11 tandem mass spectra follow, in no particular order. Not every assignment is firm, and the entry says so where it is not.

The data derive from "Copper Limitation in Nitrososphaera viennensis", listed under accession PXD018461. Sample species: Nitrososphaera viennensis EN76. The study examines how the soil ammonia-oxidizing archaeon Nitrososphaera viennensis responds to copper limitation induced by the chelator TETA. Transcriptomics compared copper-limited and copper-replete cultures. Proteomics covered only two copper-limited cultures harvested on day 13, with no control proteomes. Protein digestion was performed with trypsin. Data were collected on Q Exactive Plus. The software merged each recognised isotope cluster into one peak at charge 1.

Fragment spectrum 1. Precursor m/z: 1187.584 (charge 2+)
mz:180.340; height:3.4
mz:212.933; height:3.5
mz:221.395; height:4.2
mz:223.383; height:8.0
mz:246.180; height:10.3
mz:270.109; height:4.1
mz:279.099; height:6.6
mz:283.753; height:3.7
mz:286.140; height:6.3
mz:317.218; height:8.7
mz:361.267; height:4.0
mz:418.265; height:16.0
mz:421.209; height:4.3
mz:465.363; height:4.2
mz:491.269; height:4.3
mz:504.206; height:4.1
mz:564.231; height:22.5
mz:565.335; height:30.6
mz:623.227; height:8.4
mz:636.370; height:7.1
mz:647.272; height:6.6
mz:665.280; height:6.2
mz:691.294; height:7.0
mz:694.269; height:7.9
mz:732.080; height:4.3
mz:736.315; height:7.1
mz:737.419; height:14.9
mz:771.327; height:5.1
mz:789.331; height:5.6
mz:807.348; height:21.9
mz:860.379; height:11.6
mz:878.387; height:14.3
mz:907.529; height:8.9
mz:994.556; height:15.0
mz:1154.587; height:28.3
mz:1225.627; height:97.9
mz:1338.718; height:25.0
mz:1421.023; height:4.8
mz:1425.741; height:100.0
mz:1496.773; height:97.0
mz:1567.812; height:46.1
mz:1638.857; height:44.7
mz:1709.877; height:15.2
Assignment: LGDYDTAAAASLAC[Carbamidomethyl]SGLTAFTAVK
Certainty: secure
Lower-ranked matches: none in contention
Modifications: carbamidomethylation on C14
Bonds covered: 18 of 23
Protein: NAD-dependent alcohol dehydrogenase (adh2, A0A060HK42)
Taxon: Nitrososphaera viennensis
Identified fragments: 246.18 is y2 | 279.10 is internal DY | 286.14 is b3 | 317.22 is y3 | 418.27 is y4 | 421.21 is internal TAFT | 564.23 is b5 | 565.34 is y5 | 636.37 is y6 | 647.27 is b6-H2O | 665.28 is b6 | 736.32 is b7 | 737.42 is y7 | 789.33 is b8-H2O | 807.35 is b8 | 860.38 is b9-H2O | 878.39 is b9 | 907.53 is y9 | 994.56 is y10 | 1154.59 is y11 | 1225.63 is y12 | 1338.72 is y13 | 1425.74 is y14 | 1496.77 is y15 | 1567.81 is y16 | 1638.86 is y17 | 1709.88 is y18

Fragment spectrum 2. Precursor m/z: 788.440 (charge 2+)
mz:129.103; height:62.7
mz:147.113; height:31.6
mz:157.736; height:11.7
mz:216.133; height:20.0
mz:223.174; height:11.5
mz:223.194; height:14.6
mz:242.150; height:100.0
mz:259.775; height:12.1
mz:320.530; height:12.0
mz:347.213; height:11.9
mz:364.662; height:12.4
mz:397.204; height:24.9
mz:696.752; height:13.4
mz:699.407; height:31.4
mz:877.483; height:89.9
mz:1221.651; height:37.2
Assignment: AAVLSKEPLGNVSYK
Certainty: probable
Lower-ranked matches: none in contention
Modifications: none
Bonds covered: 5 of 14
Protein: Isoleucine--tRNA ligase (ileS, A0A060HNV1)
Taxon: Nitrososphaera viennensis
Identified fragments: 129.10 is y1-H2O | 147.11 is y1 | 216.13 is internal SK | 242.15 is b3 | 397.20 is y3 | 699.41 is b7 | 877.48 is y8 | 1221.65 is y11

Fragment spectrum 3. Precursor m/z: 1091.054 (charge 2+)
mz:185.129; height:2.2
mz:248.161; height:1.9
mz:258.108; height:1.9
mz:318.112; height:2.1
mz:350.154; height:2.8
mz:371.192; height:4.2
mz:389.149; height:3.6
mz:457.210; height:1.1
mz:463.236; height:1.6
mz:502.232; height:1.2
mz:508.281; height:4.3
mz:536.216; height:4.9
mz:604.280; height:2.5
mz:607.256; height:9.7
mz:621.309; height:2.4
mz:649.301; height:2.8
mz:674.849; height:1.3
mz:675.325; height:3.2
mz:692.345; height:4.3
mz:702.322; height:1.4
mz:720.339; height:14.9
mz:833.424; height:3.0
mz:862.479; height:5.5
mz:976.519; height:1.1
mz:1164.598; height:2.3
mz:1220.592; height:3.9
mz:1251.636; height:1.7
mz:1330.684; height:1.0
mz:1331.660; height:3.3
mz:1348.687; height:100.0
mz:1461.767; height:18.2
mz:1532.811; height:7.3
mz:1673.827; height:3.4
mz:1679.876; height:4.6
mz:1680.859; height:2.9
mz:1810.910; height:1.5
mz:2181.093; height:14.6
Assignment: IAGEMFALPSSTNPTRPYTK
Certainty: secure
Lower-ranked matches: none in contention
Modifications: none
Bonds covered: 12 of 19
Protein: Urease subunit alpha (ureC1, A0A060HK93)
Taxon: Nitrososphaera viennensis
Identified fragments: 185.13 is b2 | 248.16 is y2 | 258.11 is internal AGE | 318.11 is internal GEM | 350.15 is internal MFA | 371.19 is b4 | 389.15 is internal AGEM | 463.24 is internal MFAL | 502.23 is b5 | 508.28 is y4 | 621.31 is a6 | 649.30 is b6 | 674.85 is y12++ | 692.35 is a7 | 702.32 is b7-H2O | 720.34 is b7 | 833.42 is b8 | 862.48 is y7 | 976.52 is y8 | 1164.60 is y10 | 1251.64 is y11 | 1330.68 is y12-H2O | 1331.66 is y12-NH3 | 1348.69 is y12 | 1461.77 is y13 | 1532.81 is y14 | 1673.83 is b16 | 1679.88 is y15 | 1810.91 is y16 | 2181.09 is prec

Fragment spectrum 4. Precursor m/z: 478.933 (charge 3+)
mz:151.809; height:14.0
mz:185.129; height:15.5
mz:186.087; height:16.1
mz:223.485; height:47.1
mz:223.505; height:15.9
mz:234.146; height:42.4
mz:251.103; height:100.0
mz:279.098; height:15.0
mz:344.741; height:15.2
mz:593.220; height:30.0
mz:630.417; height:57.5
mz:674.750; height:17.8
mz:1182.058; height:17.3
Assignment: DYGQEVLALIVSK
Certainty: probable
Lower-ranked matches: none in contention
Modifications: none
Bonds covered: 4 of 12
Protein: Uncharacterized protein (NVIE_012190, A0A060HQL6)
Taxon: Nitrososphaera viennensis
Identified fragments: 185.13 is internal LA | 186.09 is internal GQ | 234.15 is y2 | 251.10 is a2 | 279.10 is b2 | 593.22 is b5 | 630.42 is y6

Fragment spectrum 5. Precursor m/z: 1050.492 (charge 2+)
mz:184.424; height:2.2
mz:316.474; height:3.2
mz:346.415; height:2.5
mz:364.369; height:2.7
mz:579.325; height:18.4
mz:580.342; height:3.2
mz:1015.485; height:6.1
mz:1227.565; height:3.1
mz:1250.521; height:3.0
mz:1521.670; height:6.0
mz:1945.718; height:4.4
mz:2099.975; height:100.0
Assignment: VEYNPNRPDFSSDYGIAR
Certainty: uncertain
Lower-ranked matches: none in contention
Identified fragments: 579.33 is y5 | 1015.49 is y9 | 1227.57 is y11 | 1521.67 is b13 | 2099.98 is prec

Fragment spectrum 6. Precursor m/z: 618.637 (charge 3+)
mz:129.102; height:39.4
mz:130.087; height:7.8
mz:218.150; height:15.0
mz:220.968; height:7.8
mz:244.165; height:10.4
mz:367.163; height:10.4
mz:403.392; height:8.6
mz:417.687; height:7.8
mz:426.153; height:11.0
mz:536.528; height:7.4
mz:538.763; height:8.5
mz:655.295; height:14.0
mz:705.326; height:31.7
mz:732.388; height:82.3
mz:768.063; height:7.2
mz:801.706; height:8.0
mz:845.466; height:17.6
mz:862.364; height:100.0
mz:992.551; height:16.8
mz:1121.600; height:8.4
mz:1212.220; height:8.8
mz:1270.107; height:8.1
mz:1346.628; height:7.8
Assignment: C[Carbamidomethyl]GAHLGHEFIGENLTAK
Certainty: probable
Lower-ranked matches: none in contention
Modifications: carbamidomethylation on C1
Bonds covered: 6 of 16
Protein: Methionine sulfoxide reductase B (msrB2, A0A060HHJ0)
Taxon: Nitrososphaera viennensis
Identified fragments: 129.10 is y1-H2O | 130.09 is y1-NH3 | 218.15 is y2 | 367.16 is b7++ | 426.15 is b4 | 732.39 is y7 | 845.47 is y8 | 862.36 is b8 | 992.55 is y9 | 1121.60 is y10

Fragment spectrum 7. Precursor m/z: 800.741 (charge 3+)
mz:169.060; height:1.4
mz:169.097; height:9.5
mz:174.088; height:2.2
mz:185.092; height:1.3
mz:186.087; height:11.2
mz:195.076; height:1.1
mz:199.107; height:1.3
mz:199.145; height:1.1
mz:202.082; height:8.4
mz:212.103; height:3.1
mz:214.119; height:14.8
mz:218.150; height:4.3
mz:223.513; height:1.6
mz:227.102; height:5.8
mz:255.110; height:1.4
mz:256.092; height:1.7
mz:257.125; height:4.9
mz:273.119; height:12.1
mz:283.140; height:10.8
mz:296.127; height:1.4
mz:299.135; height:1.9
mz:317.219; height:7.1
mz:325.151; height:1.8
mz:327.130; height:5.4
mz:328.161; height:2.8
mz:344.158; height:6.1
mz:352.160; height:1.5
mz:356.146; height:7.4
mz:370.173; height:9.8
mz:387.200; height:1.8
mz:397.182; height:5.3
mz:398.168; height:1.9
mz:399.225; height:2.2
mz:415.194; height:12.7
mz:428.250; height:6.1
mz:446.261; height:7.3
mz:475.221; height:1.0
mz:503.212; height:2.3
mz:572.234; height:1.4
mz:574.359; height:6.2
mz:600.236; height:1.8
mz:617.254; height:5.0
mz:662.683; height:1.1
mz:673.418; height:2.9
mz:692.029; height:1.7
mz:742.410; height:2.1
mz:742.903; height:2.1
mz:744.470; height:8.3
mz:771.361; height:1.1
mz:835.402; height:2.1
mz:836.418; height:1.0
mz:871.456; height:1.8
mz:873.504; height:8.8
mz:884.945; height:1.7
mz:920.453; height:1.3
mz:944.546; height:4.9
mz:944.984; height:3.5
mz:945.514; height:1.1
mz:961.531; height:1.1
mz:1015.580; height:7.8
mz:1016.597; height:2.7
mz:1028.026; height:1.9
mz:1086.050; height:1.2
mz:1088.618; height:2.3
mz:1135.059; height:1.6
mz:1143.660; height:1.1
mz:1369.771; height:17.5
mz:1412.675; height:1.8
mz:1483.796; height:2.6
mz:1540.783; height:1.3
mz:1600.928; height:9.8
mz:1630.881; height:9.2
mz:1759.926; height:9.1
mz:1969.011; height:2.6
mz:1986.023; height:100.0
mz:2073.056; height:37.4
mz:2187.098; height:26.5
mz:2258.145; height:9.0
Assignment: AAANSPEEFNPEKAAEAVKEVAK
Certainty: secure
Lower-ranked matches: none in contention
Modifications: none
Bonds covered: 16 of 22
Protein: Uncharacterized protein (NVIE_019190, A0A060HSN4)
Taxon: Nitrososphaera viennensis
Identified fragments: 174.09 is internal NS-CO | 185.09 is internal SP | 186.09 is internal AN | 199.11 is internal PE-CO | 202.08 is internal NS | 212.10 is internal NP | 214.12 is b3 | 218.15 is y2 | 227.10 is internal PE | 255.11 is internal ANS-H2O | 257.13 is internal AAN | 273.12 is internal ANS | 299.14 is internal NSP | 317.22 is y3 | 328.16 is b4 | 344.16 is internal AANS | 356.15 is internal PEE | 370.17 is internal ANSP | 387.20 is a5 | 397.18 is b5-H2O | 398.17 is b5-NH3 | 415.19 is b5 | 428.25 is y4-H2O | 446.26 is y4 | 503.21 is internal PEEF | 574.36 is y5 | 617.25 is internal PEEFN | 742.41 is y14++ | 871.46 is y16-H2O++ | 873.50 is y8 | 944.55 is y9 | 944.98 is y17++ | 1015.58 is y10 | 1028.03 is y19-H2O++ | 1369.77 is y13 | 1630.88 is y15 | 1759.93 is y16 | 1986.02 is y18 | 2073.06 is y19 | 2187.10 is y20 | 2258.15 is y21

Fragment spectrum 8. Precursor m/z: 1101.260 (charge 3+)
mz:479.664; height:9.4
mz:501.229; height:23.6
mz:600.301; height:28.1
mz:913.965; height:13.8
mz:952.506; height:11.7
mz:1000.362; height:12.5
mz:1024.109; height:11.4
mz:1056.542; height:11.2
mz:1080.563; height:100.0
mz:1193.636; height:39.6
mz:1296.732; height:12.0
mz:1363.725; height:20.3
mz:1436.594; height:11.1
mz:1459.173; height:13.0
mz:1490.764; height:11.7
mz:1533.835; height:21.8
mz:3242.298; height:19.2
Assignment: AGSDVAVLDDKNNSVIAVGIAVLGAGLMNRFSK
Certainty: uncertain
Lower-ranked matches: none in contention
Identified fragments: 501.23 is b6 | 600.30 is b7 | 952.51 is y8 | 1080.56 is y10 | 1193.64 is y11 | 1363.73 is y13 | 1533.84 is y15

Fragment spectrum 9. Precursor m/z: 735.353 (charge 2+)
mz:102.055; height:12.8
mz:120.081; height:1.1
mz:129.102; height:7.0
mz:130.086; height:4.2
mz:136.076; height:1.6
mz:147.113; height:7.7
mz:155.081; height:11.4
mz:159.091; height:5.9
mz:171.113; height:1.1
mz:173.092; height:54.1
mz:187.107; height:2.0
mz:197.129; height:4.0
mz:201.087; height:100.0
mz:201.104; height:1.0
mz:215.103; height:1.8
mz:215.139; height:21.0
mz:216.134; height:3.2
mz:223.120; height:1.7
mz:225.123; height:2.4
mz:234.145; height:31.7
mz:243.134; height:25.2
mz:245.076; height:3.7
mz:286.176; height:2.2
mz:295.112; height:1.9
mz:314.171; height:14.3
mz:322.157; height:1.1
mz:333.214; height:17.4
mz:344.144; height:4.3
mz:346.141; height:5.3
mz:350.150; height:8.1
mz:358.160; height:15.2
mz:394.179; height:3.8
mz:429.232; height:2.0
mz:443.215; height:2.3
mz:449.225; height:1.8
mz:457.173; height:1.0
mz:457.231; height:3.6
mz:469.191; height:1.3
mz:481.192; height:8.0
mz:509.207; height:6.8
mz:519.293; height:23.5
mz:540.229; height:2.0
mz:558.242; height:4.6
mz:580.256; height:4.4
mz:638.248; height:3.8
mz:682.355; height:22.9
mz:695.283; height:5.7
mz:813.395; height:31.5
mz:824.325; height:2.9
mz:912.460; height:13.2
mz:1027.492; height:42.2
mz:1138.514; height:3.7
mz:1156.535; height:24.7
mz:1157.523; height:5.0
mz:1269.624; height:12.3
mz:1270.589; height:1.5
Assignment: AELEDVMYWVSK
Certainty: secure
Lower-ranked matches: none in contention
Modifications: none
Bonds covered: 10 of 11
Protein: Putative NAD-dependent alcohol dehydrogenase (adh4, A0A060HUC6)
Taxon: Nitrososphaera viennensis
Identified fragments: 102.06 is immonium E | 129.10 is y1-H2O | 130.09 is y1-NH3 | 136.08 is immonium Y | 147.11 is y1 | 159.09 is immonium W | 173.09 is a2 | 187.11 is internal VS | 201.09 is b2 | 215.10 is internal DV | 215.14 is internal EL-CO | 216.13 is y2-H2O | 225.12 is internal EL-H2O | 234.15 is y2 | 243.13 is internal EL | 245.08 is internal ED | 286.18 is a3 | 295.11 is internal MY | 314.17 is b3 | 322.16 is internal YW-CO | 333.21 is y3 | 344.14 is internal EDV | 346.14 is internal DVM | 350.15 is internal YW | 358.16 is internal LED | 394.18 is internal VMY | 443.22 is b4 | 457.23 is internal LEDV | 481.19 is internal MYW | 509.21 is internal DVMY | 519.29 is y4 | 540.23 is b5-H2O | 558.24 is b5 | 580.26 is internal VMYW | 682.36 is y5 | 813.40 is y6 | 912.46 is y7 | 1027.49 is y8 | 1138.51 is y9-H2O | 1156.54 is y9 | 1269.62 is y10

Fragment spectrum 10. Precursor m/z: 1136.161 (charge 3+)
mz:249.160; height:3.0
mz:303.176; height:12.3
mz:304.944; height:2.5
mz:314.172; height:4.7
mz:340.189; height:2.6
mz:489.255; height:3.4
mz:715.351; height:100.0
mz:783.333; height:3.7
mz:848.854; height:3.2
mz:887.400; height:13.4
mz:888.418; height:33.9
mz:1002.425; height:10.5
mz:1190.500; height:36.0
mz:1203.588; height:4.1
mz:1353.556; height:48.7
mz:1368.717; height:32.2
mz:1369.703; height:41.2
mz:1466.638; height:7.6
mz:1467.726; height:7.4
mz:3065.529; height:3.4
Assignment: AEGEMTRLPAFSDC[Carbamidomethyl]MMLLYGMDGDPEWAGR
Certainty: probable
Lower-ranked matches: none in contention
Modifications: carbamidomethylation on C14
Bonds covered: 12 of 29
Protein: Uncharacterized protein (NVIE_002070, A0A060HGB2)
Taxon: Nitrososphaera viennensis
Identified fragments: 303.18 is y3 | 489.26 is y4 | 715.35 is y6 | 783.33 is b14++ | 848.85 is b15++ | 887.40 is y8 | 888.42 is b8 | 1002.43 is y9 | 1190.50 is y11 | 1203.59 is b11 | 1353.56 is y12 | 1466.64 is y13

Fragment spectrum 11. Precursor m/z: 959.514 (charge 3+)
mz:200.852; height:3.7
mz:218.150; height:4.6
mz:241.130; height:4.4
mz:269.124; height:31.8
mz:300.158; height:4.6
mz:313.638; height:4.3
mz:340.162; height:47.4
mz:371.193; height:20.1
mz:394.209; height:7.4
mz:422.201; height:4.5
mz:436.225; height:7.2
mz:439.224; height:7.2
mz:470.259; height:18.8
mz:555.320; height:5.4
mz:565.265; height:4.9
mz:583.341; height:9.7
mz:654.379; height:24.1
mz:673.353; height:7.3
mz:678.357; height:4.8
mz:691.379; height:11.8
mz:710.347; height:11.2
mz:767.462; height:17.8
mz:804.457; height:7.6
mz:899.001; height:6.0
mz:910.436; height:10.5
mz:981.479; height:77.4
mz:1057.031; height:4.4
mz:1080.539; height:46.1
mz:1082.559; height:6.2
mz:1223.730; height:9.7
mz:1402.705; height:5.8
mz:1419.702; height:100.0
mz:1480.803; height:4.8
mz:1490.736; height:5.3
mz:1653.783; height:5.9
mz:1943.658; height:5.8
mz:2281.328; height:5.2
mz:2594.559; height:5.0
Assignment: VAAEVIALKGATVYAPGNAVATMIESMAK
Certainty: secure
Lower-ranked matches: none in contention
Modifications: none
Bonds covered: 15 of 28
Protein: Malate dehydrogenase (mdh, A0A060HG74)
Taxon: Nitrososphaera viennensis
Identified fragments: 218.15 is y2 | 269.12 is internal PGN | 340.16 is internal APGN | 371.19 is b4 | 436.23 is y4 | 470.26 is b5 | 565.27 is y5 | 583.34 is b6 | 654.38 is b7 | 678.36 is y6 | 710.35 is y14++ | 767.46 is b8 | 899.00 is b19++ | 910.44 is y8 | 981.48 is y9 | 1080.54 is y10 | 1223.73 is b13 | 1419.70 is y14 | 1490.74 is y15 | 1653.78 is y16